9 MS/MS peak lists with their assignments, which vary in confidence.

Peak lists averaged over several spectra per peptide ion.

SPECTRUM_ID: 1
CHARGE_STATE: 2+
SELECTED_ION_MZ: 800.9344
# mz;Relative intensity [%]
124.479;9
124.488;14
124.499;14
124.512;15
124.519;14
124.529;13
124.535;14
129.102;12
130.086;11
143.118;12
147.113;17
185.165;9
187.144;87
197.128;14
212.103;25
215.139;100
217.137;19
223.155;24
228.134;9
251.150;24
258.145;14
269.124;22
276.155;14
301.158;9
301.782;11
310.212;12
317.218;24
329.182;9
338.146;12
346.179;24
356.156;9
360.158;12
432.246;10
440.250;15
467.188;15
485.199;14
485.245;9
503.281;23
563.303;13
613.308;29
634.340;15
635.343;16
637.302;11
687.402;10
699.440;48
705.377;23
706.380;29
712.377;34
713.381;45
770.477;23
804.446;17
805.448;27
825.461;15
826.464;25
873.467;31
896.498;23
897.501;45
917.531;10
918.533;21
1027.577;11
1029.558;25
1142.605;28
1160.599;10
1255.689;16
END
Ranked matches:
- TLMLDEQAPTLQIK - 0.99
What each peak is:
m/z 215.139: b_2+
m/z 187.144: a_2+
m/z 699.440: y_6+
m/z 1142.605: y_10+
m/z 346.179: b_3+
m/z 770.477: y_7+
m/z 147.113: y_1+
m/z 1255.689: y_11+
m/z 440.250: int PTLQ
m/z 197.128: b_2-H2O+
m/z 129.102: y_1-H2O+
m/z 360.158: int MLD
m/z 130.086: y_1-NH3+
m/z 1027.577: y_9+

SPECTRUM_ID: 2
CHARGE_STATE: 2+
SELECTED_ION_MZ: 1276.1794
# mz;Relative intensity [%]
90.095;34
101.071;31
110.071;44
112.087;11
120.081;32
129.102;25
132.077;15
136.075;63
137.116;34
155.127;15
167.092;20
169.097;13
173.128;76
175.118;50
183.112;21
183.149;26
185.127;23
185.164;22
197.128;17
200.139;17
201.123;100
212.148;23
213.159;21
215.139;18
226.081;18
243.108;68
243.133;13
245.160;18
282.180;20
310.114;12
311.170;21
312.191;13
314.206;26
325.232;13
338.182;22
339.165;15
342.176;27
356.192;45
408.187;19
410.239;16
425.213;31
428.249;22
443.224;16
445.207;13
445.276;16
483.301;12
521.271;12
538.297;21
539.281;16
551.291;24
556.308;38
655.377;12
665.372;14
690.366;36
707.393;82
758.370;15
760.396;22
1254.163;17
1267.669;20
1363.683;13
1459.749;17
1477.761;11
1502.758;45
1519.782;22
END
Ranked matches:
- TVINQVTYLPIASEVTDVNRYR - 0.90
What each peak is:
m/z 201.123: b_2+
m/z 707.393: y_5+
m/z 173.128: a_2+
m/z 243.108: int NQ
m/z 136.075: imm. Y
m/z 175.118: y_1+
m/z 1502.758: y_13-NH3+
m/z 356.192: int INQ
m/z 556.308: b_5+
m/z 690.366: y_5-NH3+
m/z 101.071: imm. Q
m/z 342.176: int NQV
m/z 314.206: b_3+
m/z 185.127: int IA
m/z 760.396: y_13++
m/z 428.249: b_4+
m/z 185.164: int VI-CO
m/z 1519.782: y_13+
m/z 338.182: y_2+
m/z 183.112: b_2-H2O+
m/z 213.159: int VI
m/z 538.297: b_5-H2O+
m/z 1267.669: prec-NH3++
m/z 282.180: int PIA
m/z 443.224: int NQVT
m/z 539.281: b_5-NH3+
m/z 410.239: b_4-H2O+
m/z 655.377: b_6+
m/z 112.087: imm. R-NH3

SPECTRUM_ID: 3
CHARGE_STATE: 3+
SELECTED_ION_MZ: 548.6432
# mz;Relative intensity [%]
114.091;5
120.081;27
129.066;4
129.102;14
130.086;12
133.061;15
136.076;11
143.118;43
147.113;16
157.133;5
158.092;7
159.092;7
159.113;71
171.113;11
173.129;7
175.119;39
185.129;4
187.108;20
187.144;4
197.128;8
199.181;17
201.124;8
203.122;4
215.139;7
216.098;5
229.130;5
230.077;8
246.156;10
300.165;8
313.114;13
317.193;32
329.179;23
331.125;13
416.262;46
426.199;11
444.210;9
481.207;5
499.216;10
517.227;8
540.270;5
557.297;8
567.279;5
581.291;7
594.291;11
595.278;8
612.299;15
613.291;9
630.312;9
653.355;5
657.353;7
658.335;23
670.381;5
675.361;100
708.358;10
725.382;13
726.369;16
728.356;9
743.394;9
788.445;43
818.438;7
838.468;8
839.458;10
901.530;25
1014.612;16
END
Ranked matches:
- SVDNTLLLIQMVAAR - 0.99
What each peak is:
m/z 675.361: y_6+
m/z 159.113: a_2+
m/z 416.262: y_4+
m/z 143.118: int VA-CO
m/z 788.445: y_7+
m/z 175.119: y_1+
m/z 317.193: y_3+
m/z 901.530: y_8+
m/z 329.179: int NTL
m/z 658.335: y_6-NH3+
m/z 187.108: b_2+
m/z 1014.612: y_9+
m/z 726.369: b_7-NH3+
m/z 612.299: b_6-H2O+
m/z 725.382: b_7-H2O+
m/z 331.125: int DNT
m/z 313.114: int DNT-H2O
m/z 171.113: int VA
m/z 839.458: b_8-NH3+
m/z 246.156: y_2+
m/z 499.216: b_5-H2O+
m/z 630.312: b_6+
m/z 743.394: b_7+
m/z 444.210: int DNTL
m/z 300.165: y_3-NH3+
m/z 517.227: b_5+
m/z 230.077: int DN
m/z 838.468: b_8-H2O+
m/z 197.128: int TL-H2O
m/z 215.139: int TL
m/z 158.092: y_1-NH3+
m/z 216.098: int NT
m/z 229.130: y_2-NH3+
m/z 187.144: int TL-CO

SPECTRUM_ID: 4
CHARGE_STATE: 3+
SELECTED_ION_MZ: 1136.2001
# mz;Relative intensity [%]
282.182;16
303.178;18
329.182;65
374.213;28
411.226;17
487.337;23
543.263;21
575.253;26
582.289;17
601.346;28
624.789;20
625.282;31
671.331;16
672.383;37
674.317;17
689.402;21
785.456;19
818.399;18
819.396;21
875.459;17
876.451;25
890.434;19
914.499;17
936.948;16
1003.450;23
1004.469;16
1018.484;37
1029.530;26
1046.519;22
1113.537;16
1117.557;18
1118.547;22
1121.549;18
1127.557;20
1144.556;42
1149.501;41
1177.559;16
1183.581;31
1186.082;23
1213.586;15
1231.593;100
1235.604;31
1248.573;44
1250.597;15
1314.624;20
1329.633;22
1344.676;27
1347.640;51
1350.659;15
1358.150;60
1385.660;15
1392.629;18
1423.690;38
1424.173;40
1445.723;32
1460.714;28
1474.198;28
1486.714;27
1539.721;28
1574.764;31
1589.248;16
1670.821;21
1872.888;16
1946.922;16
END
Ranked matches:
- TQVMTMGGMVEQQLSDAITAMHNQDSDLAKR - 0.99
What each peak is:
m/z 329.182: b_3+
m/z 1358.150: y_25++
m/z 1183.581: y_10+
m/z 1235.604: y_22++
m/z 1474.198: y_27++
m/z 1539.721: y_28++
m/z 1486.714: y_13+
m/z 1186.082: y_21++
m/z 487.337: y_4+
m/z 1329.633: y_24++
m/z 1046.519: y_9+
m/z 1670.821: y_15+
m/z 689.402: y_6+
m/z 543.263: b_5-H2O+
m/z 1314.624: y_11+
m/z 1121.549: y_20++
m/z 936.948: y_17++
m/z 1177.559: y_21-NH3++
m/z 1872.888: y_17+
m/z 1589.248: y_29++
m/z 1385.660: y_12+

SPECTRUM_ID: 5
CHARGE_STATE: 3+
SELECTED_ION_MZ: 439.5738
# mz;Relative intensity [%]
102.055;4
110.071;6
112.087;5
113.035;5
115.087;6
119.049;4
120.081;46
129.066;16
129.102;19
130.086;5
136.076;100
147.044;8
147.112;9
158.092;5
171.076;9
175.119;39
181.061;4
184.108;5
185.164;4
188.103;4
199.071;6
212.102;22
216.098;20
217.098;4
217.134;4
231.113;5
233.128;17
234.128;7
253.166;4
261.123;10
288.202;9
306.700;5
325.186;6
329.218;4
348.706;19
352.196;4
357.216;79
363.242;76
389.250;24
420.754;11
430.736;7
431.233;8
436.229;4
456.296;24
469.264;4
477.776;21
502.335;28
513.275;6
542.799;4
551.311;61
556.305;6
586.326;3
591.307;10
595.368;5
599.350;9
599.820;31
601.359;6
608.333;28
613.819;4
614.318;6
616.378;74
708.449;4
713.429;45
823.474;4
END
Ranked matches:
- TNFNDLRPALR - 0.99
What each peak is:
m/z 363.242: y_6++
m/z 551.311: y_9++
m/z 120.081: imm. F
m/z 175.119: y_1+
m/z 599.820: y_10-NH3++
m/z 608.333: y_10++
m/z 456.296: y_4+
m/z 477.776: y_8++
m/z 216.098: b_2+
m/z 420.754: y_7++
m/z 288.202: y_2+
m/z 199.071: b_2-NH3+
m/z 595.368: y_5-NH3+
m/z 158.092: y_1-NH3+
m/z 306.700: y_5++
m/z 112.087: imm. R-NH3
m/z 188.103: a_2+
m/z 708.449: y_6-NH3+
m/z 217.098: b_2+ isotope
m/z 469.264: y_8-NH3++
m/z 542.799: y_9-NH3++
m/z 823.474: y_7-NH3+

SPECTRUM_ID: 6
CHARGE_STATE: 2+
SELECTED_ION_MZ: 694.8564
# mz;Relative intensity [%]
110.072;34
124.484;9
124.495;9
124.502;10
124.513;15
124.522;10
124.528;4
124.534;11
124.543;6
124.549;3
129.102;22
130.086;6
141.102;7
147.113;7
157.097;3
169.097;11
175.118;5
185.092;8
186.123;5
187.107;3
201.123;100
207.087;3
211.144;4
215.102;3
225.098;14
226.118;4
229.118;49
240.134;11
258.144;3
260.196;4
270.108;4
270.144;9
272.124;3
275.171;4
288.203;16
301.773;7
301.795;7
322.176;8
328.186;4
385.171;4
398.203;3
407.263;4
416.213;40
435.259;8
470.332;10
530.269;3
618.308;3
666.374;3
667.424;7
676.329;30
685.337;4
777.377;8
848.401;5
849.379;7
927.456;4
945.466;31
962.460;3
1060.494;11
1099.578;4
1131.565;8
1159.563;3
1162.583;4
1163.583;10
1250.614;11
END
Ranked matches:
- TTSPAYHILEEK - 0.60
- none of these - 0.40
What each peak is:
m/z 110.072: imm. H
m/z 129.102: y_1-H2O+
m/z 185.092: b_2-H2O+
m/z 147.113: y_1+
m/z 130.086: y_1-NH3+
m/z 1099.578: y_9+
m/z 258.144: y_2-H2O+
m/z 272.124: b_3-H2O+

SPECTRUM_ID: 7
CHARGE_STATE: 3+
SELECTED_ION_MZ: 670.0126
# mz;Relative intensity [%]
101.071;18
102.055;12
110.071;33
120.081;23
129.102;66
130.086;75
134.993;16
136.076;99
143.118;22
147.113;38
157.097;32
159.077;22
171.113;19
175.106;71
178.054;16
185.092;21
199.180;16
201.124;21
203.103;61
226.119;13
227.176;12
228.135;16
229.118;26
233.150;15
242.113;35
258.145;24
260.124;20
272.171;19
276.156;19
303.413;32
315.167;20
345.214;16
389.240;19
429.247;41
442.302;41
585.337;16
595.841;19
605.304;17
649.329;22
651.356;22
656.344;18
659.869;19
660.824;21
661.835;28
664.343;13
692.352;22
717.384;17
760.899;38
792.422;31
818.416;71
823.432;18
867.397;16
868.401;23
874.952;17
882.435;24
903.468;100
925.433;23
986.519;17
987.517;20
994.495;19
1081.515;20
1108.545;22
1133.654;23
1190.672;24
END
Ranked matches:
- TTGLDSDQGPTAAKYILEK - 0.99
What each peak is:
m/z 903.468: y_17++
m/z 136.076: imm. Y
m/z 130.086: y_1-NH3+
m/z 818.416: y_15++
m/z 175.106: a_2+
m/z 129.102: y_1-H2O+
m/z 203.103: b_2+
m/z 760.899: y_14++
m/z 147.113: y_1+
m/z 242.113: b_3-H2O+
m/z 229.118: int LD
m/z 1190.672: y_11+
m/z 258.145: y_2-H2O+
m/z 1133.654: y_10+
m/z 651.356: y_12-NH3++
m/z 159.077: int TG
m/z 143.118: int GL-CO
m/z 185.092: b_2-H2O+
m/z 201.124: int LD-CO
m/z 260.124: b_3+
m/z 171.113: int GL
m/z 659.869: y_12++
m/z 276.156: y_2+
m/z 389.240: y_3+
m/z 595.841: y_11++
m/z 101.071: imm. Q
m/z 717.384: y_13++
m/z 874.952: y_16++
m/z 199.180: int IL-CO
m/z 664.343: prec-NH3+++
m/z 102.055: imm. E
m/z 227.176: int IL

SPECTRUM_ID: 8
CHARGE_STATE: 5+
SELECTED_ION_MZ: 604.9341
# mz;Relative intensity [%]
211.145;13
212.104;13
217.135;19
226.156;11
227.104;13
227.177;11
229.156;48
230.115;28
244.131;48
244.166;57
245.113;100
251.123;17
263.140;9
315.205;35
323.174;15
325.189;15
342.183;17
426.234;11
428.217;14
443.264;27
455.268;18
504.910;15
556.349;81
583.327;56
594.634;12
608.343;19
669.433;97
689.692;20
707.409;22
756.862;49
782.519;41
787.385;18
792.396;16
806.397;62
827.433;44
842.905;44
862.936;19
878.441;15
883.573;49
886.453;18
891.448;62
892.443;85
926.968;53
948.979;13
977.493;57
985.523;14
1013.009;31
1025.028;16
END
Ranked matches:
- TAPDGEHGVNLVHLEDVIGAITLLLQAPK - 0.90
What each peak is:
m/z 669.433: y_6+
m/z 892.443: b_17++
m/z 556.349: y_5+
m/z 244.166: y_2+
m/z 977.493: b_19++
m/z 883.573: y_8+
m/z 842.905: b_16++
m/z 782.519: y_7+
m/z 315.205: y_3+
m/z 1013.009: b_20++
m/z 443.264: y_4+
m/z 948.979: b_18++
m/z 426.234: y_4-NH3+
m/z 226.156: y_2-H2O+
m/z 227.177: int LL

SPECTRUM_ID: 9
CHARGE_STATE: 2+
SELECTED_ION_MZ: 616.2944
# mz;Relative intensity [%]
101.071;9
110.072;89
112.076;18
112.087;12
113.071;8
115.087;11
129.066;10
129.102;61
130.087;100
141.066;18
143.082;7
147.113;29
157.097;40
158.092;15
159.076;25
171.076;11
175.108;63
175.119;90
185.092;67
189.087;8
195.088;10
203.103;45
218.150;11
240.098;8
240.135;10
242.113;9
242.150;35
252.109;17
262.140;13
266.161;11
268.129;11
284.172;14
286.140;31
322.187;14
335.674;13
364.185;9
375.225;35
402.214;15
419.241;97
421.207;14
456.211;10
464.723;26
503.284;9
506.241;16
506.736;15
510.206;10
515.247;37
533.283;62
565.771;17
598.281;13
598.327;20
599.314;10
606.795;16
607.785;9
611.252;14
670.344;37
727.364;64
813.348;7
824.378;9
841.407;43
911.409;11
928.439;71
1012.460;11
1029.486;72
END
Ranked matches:
- TTTSNGHNPFR - 0.99
What each peak is:
m/z 419.241: y_3+
m/z 175.119: y_1+
m/z 110.072: imm. H
m/z 1029.486: y_9+
m/z 928.439: y_8+
m/z 185.092: b_2-H2O+
m/z 727.364: y_6+
m/z 175.108: a_2+
m/z 533.283: y_4+
m/z 203.103: b_2+
m/z 841.407: y_7+
m/z 670.344: y_5+
m/z 515.247: y_9++
m/z 286.140: b_3-H2O+
m/z 464.723: y_8++
m/z 252.109: int HN
m/z 565.771: y_10++
m/z 506.241: y_9-H2O++
m/z 158.092: y_1-NH3+
m/z 506.736: y_9-NH3++
m/z 402.214: y_3-NH3+
m/z 322.187: y_2+
m/z 421.207: y_7++
m/z 335.674: y_5++
m/z 112.087: imm. R-NH3
m/z 1012.460: y_9-NH3+
m/z 911.409: y_8-NH3+
m/z 171.076: int TS-H2O
m/z 195.088: int GH
m/z 456.211: y_8-NH3++
m/z 607.785: prec-NH3++
m/z 364.185: y_6++
m/z 824.378: y_7-NH3+
m/z 189.087: int TS
m/z 813.348: b_8+

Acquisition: Taxon: Escherichia coli. Precursor fragmentation: HCD.